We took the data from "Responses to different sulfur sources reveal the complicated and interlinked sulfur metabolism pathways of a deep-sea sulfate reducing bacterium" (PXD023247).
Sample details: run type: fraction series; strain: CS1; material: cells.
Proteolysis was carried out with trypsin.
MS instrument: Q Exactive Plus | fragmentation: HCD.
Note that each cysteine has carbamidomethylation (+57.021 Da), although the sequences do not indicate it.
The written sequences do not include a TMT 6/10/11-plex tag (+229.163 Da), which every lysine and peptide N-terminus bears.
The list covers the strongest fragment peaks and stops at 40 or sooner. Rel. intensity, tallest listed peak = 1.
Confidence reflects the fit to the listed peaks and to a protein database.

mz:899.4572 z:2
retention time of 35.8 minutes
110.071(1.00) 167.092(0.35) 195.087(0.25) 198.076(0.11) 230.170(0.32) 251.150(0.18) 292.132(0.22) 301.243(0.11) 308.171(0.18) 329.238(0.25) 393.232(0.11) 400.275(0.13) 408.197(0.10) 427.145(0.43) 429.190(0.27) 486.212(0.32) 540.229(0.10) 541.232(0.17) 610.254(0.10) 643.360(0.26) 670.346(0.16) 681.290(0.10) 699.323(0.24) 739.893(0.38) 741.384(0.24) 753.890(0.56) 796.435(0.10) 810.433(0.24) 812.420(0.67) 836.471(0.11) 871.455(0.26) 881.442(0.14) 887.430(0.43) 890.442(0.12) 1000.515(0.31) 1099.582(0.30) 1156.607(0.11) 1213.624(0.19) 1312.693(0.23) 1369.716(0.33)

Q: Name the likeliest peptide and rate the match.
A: VAQDEDIVGGVGHLC
ID confidence: 99%

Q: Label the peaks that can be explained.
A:
- imm H, 110.07
- internal GH-28, 167.09
- internal GH, 195.09
- intact tag, 230.17
- internal HL, 251.15
- y2, 292.13
- a1, 301.24
- internal GHL, 308.17
- b1, 329.24
- b2, 400.28
- y3, 429.19
- y4, 486.21
- b4, 643.36
- y7, 699.32
- b13(2+), 753.89
- b14(2+), 810.43
- b6, 887.43
- prec-18(2+), 890.44
- b7, 1000.52
- b8, 1099.58
- b9, 1156.61
- b10, 1213.62
- b11, 1312.69
- b12, 1369.72

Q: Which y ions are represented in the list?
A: y2, y3, y4 and y7.